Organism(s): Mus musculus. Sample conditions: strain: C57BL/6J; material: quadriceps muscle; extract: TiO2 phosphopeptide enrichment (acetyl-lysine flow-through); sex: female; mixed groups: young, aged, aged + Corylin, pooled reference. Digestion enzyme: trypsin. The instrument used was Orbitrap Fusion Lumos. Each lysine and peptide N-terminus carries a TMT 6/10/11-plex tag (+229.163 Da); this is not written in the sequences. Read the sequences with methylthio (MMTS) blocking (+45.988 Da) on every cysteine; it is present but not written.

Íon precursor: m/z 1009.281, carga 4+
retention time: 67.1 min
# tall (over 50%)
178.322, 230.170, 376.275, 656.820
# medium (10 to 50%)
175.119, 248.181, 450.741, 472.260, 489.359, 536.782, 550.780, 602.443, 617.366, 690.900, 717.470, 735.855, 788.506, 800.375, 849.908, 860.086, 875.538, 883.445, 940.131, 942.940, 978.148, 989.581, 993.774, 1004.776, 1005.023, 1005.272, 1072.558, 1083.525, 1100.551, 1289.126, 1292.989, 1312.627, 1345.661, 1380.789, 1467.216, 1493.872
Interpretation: QREEQAEPDGTEVADKATYLQNLNSADLLK
Match confidence: 0.90
Modifications: only the fixed ones | Monoisotopic mass: 4033.1213 Da | Bonds covered: 14 of 29 | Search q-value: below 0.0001 | Source protein: Uncharacterized protein (Myh1, Q8BLW0) | Precursor neutral mass: 4033.095 Da
Fragment annotation:
230.170 tag ion
376.275 y1
450.741 b5++
489.359 y2
550.780 b7++
602.443 y3
656.820 b9++
717.470 y4
735.855 b11++
788.506 y5
800.375 b12++
849.908 b13++
875.538 y6
883.445 b5-NH3
942.940 b15++
989.581 y7
1004.776 precursor-H2O++++
1005.023 precursor-NH3++++
1005.272 precursor-NH3++++ isotope
1072.558 a7
1083.525 b7-NH3
1100.551 b7
1312.627 b9